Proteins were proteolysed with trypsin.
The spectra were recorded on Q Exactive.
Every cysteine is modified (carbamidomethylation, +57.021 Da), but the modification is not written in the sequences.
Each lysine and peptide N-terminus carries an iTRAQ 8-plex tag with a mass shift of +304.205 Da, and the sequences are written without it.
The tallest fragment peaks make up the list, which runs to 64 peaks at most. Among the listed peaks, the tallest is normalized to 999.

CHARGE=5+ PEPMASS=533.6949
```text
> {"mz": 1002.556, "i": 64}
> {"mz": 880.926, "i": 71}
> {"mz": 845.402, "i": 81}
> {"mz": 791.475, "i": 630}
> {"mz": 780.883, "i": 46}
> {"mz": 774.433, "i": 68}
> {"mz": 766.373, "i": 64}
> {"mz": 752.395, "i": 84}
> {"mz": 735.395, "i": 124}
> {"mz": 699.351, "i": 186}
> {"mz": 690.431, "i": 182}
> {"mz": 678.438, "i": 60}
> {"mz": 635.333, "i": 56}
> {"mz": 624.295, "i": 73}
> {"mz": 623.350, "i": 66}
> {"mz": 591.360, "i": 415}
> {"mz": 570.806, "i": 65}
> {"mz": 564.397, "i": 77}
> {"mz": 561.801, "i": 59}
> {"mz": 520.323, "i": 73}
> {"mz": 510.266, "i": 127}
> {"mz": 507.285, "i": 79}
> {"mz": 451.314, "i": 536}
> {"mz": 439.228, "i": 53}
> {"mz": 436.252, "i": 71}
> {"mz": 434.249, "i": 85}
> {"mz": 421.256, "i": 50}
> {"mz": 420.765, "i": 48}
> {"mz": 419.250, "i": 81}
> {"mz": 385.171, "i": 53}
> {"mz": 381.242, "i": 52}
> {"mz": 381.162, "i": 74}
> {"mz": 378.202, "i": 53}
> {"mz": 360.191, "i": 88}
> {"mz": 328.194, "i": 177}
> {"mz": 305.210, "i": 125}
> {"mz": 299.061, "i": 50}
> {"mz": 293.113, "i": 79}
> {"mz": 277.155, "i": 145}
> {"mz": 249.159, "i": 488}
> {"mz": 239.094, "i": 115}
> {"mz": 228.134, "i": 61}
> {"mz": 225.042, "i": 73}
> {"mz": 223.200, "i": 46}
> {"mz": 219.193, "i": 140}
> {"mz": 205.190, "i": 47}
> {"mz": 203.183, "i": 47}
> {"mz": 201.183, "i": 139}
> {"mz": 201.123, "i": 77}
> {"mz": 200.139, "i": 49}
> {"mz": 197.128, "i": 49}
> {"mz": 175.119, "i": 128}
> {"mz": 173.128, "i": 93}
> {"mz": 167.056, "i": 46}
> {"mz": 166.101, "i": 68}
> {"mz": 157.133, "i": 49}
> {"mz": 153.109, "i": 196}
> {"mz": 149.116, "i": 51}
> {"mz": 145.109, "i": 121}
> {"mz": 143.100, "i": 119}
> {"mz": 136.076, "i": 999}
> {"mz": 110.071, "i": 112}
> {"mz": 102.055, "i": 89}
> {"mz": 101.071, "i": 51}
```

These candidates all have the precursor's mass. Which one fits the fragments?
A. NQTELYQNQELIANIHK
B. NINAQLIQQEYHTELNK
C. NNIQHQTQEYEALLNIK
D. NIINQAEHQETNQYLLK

C. Matching the b and y ions to the spectrum gives 2 for A, 3 for B, 10 for C and 3 for D.

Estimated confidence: 99%
Labelled peaks:
mz,ion
101.071,imm(Q)
102.055,imm(E)
110.071,imm(H)
136.076,imm(Y)
305.210,tag ion
419.250,b1
451.314,y1
561.801,b7-H2O²⁺
564.397,y2
570.806,b7²⁺
678.438,y3
699.351,b9²⁺
774.433,b4
780.883,b10²⁺
845.402,b11²⁺
880.926,b12²⁺